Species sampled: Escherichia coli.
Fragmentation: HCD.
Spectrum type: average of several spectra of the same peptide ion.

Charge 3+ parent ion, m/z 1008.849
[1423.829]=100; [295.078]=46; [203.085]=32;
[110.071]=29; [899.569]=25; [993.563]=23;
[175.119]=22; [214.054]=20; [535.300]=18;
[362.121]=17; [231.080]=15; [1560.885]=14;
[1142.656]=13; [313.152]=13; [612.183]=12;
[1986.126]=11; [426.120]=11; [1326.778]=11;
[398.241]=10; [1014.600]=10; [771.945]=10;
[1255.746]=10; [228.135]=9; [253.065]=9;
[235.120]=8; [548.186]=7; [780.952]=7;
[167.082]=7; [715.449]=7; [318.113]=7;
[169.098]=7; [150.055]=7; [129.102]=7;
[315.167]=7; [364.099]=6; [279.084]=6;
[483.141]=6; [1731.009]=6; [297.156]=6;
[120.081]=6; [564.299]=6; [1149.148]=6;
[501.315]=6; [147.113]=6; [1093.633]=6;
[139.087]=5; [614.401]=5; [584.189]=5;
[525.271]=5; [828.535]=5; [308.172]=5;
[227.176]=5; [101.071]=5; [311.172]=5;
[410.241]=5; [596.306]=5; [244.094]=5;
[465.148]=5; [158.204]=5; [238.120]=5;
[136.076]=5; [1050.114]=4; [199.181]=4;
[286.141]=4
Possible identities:
1. M[Oxidation]M[Oxidation]MGEVQSLPSAGLHPALQDALTLALAAR | low, 50%
2. MM[Oxidation]M[Oxidation]GEVQSLPSAGLHPALQDALTLALAAR | very low, 25%
3. M[Oxidation]MM[Oxidation]GEVQSLPSAGLHPALQDALTLALAAR | very low, 20%
Same sequence; the site is what is uncertain.
Taxon: Escherichia coli
Interpreted peaks (best match): 175.12: y1; 501.32: y5; 614.40: y6; 715.45: y7; 828.54: y8; 899.57: y9; 1014.60: y10; 1142.66: y11; 1255.75: y12; 1326.78: y13; 1423.83: y14; 1560.89: y15; 780.95: y15 2+; 1731.01: y17; 1986.13: y20; 993.56: y20 2+; 1050.11: y21 2+; 1093.63: y22 2+; 295.08: b2; 426.12: b3; 483.14: b4; 612.18: b5; 771.95: y15-H2O 2+; 1149.15: y23-NH3 2+; 231.08: b2-CH4SO; 362.12: b3-CH4SO; 548.19: b5-CH4SO; 584.19: a5; 169.10: internal PA; 228.14: internal VQ; 235.12: internal HP; 244.09: internal QD; 279.08: internal M[Oxidation]M; 286.14: internal GEV; 297.16: internal VQS-H2O; 308.17: internal GLH; 313.15: internal PSAG; 315.17: internal VQS; 318.11: internal MGE; 410.24: internal PALQ; 465.15: internal M[Oxidation]MGE; 525.27: internal PALQD; 596.31: internal PALQDA; 101.07: imm(Q); 110.07: imm(H)